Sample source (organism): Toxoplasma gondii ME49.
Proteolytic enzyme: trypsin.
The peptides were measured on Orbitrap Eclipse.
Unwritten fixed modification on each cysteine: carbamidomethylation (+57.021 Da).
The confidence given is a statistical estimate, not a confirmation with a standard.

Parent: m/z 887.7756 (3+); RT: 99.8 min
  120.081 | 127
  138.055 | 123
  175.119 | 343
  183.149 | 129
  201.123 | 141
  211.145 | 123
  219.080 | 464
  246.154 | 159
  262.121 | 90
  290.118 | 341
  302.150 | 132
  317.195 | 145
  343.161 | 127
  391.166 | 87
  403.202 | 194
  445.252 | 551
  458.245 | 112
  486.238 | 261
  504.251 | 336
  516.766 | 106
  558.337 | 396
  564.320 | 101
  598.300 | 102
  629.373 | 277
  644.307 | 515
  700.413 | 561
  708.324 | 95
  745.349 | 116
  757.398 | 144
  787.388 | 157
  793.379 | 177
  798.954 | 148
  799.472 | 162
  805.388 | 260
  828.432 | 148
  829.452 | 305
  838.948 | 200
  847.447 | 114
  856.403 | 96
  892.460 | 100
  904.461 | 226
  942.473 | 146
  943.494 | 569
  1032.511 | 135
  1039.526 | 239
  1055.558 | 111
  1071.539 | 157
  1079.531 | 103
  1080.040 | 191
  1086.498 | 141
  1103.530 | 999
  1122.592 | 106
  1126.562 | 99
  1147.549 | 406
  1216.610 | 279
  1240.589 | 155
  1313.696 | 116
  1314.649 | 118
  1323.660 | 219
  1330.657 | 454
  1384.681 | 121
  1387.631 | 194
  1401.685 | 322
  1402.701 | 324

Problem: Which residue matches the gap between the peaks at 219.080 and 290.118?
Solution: A gap of 71.038 fits alanine (A), residue mass 71.037.

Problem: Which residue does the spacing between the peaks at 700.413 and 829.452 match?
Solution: The match is glutamate (E): gap 129.039, residue mass 129.043.

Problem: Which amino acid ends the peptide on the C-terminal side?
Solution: Arginine (R).

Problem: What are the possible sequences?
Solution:
- M(+15.99)AALTPGFVGADIANLCNEAAIQAAR, 99%

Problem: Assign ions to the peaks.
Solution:
y(10) 1103.53
y(9) 943.49
y(7) 700.41
y(4) 445.25
b(2) 219.08
y(12) 1330.66
b(12) 1147.55
y(5) 558.34
y(1) 175.12
b(3) 290.12
b(5) 504.25
y(13) 13C 1402.70
y(13) 1401.69
y(8) 829.45
y(11) 1216.61
y(6) 629.37
b(5)-H2O 486.24
b(8) 805.39
b(9) 904.46
b(4) 403.20
y(21)++ 13C 1080.04
y(2) 246.15
b(8)-H2O 787.39
y(3) 317.20
y(10)-NH3 1086.50
b(11) 1032.51
internal-PGF 302.15
internal-VGAD 343.16
imm F 120.08
y(13)-NH3 1384.68
y(21)++ 1079.53
a(3) 262.12

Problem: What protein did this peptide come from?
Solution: ATP-dependent metallopeptidase HflB subfamily protein (TGME49_202630, S8F993), residues 841 to 866.